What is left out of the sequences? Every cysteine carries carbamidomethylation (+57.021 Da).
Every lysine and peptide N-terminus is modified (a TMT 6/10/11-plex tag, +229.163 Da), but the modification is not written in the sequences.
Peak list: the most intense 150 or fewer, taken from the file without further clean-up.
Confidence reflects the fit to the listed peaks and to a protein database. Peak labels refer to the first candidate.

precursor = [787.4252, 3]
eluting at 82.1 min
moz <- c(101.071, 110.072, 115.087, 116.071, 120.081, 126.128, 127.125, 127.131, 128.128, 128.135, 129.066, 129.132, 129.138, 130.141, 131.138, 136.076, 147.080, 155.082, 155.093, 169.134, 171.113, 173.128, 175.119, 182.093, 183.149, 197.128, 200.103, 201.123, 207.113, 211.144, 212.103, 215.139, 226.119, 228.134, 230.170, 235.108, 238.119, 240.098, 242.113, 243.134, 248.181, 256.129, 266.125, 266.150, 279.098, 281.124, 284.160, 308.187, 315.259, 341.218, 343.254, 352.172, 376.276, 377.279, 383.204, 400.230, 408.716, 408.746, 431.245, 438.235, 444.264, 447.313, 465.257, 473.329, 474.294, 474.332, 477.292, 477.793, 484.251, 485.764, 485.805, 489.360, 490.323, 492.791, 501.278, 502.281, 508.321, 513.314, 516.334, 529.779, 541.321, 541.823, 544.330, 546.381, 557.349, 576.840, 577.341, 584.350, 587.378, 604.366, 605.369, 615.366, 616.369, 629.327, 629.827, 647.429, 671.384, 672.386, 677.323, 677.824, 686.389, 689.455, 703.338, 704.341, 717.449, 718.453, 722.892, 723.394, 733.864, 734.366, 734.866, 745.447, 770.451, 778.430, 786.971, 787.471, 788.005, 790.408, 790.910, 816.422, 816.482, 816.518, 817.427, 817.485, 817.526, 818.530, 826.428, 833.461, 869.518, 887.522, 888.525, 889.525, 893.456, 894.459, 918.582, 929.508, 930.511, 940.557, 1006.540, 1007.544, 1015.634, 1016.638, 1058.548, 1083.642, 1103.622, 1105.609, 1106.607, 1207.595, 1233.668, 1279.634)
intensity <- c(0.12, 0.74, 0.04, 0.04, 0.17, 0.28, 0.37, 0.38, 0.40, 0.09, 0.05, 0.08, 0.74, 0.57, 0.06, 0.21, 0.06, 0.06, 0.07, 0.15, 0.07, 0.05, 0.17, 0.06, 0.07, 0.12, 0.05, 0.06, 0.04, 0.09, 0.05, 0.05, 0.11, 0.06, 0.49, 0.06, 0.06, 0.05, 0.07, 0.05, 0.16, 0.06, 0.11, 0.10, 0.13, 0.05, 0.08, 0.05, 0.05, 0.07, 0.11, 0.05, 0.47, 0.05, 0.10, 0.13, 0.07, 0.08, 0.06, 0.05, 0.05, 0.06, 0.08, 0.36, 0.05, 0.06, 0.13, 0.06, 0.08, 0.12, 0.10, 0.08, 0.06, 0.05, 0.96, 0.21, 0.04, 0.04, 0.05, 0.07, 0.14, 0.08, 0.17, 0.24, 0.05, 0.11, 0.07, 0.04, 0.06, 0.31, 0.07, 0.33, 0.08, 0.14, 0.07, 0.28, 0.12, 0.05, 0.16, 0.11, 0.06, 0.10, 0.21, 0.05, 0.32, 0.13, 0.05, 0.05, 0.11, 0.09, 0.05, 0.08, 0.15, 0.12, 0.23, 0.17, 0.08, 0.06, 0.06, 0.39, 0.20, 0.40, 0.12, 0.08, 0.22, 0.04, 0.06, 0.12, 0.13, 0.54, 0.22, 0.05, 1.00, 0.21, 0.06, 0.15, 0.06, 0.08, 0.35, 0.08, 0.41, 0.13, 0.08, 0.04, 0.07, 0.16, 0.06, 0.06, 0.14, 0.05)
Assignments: y1 +R at 175.119, y3 +PQ at 400.230, y4 +L at 513.314, y5 +A at 584.350, y6 +S at 671.384, y7 +V at 770.451, y8 +V at 869.518, y9 +A at 940.557, y10 +Y at 1103.622, b4 at 703.338, b5 +L at 816.422, b6 +L at 929.508, b7 +E at 1058.548, y3-NH3 at 383.204, Imm-Q at 101.071, Imm-Y at 136.076, intact tag at 230.170, reporter at 126.128, reporter at 127.125, reporter at 127.131, reporter at 128.128, reporter at 128.135, reporter at 129.132, reporter at 129.138, reporter at 130.141, reporter at 131.138, y6 iso1 at 672.386, b4 iso1 at 704.341, b5 iso1 at 817.427, b6 iso1 at 930.511
Potential peptides:
#1 QNCALLEQAYAVVSALPQR (confidence 90%)
Modified residues: only the fixed ones | Precursor error: +0.7 ppm | Cleavages seen: 13 of 18 | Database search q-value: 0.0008 | Protein's organism: Mus musculus | Order not shown by the fragments: Q1-A4, Q8-A9, P17-Q18
Looks chimeric with: LFNLVHQAYEVLSDPQTR/3 at m/z 787.09, with b2 at 490.323, y4 at 501.278, b3 at 604.366, b4 at 717.449, b5 at 816.518, y10 at 1207.595

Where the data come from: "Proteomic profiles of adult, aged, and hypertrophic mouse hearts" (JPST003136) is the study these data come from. The sample was sourced from Mus musculus. The study examines how protein isoform usage in the mouse heart changes with age and with isoproterenol-induced pathological hypertrophy, compared with the fetal gene program. Adult and aged mice of both sexes received saline or isoproterenol by osmotic pump for 7 or 14 days. Left ventricle proteomes were multiplexed with TMT 10-plex. Sample conditions: strain: C57BL/6J; material: heart left ventricle. The digestion used trypsin. Peptides were fragmented with HCD and the spectra were recorded on Q Exactive.